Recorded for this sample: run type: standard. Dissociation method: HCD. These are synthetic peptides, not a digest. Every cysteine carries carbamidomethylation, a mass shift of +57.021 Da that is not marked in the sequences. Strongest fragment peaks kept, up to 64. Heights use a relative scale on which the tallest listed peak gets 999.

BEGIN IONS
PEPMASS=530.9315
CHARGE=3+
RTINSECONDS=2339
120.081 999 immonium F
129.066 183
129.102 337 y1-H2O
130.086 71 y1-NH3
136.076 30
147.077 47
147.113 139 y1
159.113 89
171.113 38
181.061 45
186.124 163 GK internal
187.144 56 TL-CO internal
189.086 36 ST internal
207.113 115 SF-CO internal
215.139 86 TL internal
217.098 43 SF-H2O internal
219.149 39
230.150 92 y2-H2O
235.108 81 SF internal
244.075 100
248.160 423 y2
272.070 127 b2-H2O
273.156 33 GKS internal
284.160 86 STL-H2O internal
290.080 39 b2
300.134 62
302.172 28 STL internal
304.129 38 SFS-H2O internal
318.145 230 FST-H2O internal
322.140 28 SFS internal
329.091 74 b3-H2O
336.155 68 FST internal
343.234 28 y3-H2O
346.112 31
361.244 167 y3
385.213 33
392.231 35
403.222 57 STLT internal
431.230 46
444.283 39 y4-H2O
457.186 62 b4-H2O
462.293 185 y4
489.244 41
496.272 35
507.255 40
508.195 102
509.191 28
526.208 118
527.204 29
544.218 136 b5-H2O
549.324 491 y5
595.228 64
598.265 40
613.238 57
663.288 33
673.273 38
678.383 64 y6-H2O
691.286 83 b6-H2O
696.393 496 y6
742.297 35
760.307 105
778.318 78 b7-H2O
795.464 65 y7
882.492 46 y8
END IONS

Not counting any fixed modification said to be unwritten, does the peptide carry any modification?
Nope.

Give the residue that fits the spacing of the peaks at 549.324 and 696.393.
Observed 147.069, residue mass 147.068, matched to phenylalanine (F).

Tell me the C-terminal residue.
Lysine [K].

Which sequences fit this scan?
ECGKSFSVFSTLTK 0.99

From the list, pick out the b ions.
b2.

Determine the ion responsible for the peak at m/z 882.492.
For m/z 882.492, the assignment is y8: the last 8 residues (SVFSTLTK), charge 1+.

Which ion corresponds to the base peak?
The peak at m/z 120.081 comes from immonium F, that is, the immonium ion of phenylalanine.